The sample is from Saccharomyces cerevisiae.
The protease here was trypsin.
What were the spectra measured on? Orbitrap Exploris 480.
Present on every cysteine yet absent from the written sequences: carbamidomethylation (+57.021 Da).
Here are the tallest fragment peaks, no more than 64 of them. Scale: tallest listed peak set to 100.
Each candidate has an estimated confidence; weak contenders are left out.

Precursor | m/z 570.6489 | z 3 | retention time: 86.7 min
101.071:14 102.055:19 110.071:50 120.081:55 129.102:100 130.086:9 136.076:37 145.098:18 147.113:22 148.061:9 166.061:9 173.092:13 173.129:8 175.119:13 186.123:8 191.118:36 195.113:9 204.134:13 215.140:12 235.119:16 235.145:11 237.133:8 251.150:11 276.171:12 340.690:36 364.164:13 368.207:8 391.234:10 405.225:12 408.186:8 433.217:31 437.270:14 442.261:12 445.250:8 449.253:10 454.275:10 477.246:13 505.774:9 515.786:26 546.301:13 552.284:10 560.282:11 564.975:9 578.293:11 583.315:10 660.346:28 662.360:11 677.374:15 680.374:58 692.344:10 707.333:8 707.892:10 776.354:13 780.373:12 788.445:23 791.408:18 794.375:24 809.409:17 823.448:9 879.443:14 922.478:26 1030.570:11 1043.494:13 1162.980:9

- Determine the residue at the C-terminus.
  K (lysine).

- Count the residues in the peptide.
  It contains 15 residues.

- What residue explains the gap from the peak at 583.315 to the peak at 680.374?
  The residue matching the gap of 97.059 is proline (P), residue mass 97.053.

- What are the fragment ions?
  147.113 is y1 +K | 204.134 is y2 +G | 454.275 is y4 +LH | 583.315 is y5 +E | 680.374 is y6 +P | 340.690 is y6^2+ | 809.409 is y7 +E | 707.892 is y12^2+ | 433.217 is b4 | 546.301 is b5 +L | 660.346 is b6 +N | 788.445 is b7 +K | 1030.570 is b9 +LE | 515.786 is b9^2+ | 129.102 is y1-H2O | 130.086 is y1-NH3 | 186.123 is y2-H2O | 662.360 is y6-H2O | 791.408 is y7-H2O | 442.261 is b8-H2O^2+ | 405.225 is a4 | 564.975 is p-NH3^3+ | 477.246 is internal-PELH | 101.071 is imm. Q | 102.055 is imm. E | 110.071 is imm. H

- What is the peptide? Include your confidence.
  (-17.03)-QAIHLNKLEPELHGK
Estimated confidence: secure, 99%

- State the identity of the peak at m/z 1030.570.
  m/z 1030.570 is b9: the first 9 residues (QAIHLNKLE), charge 1+.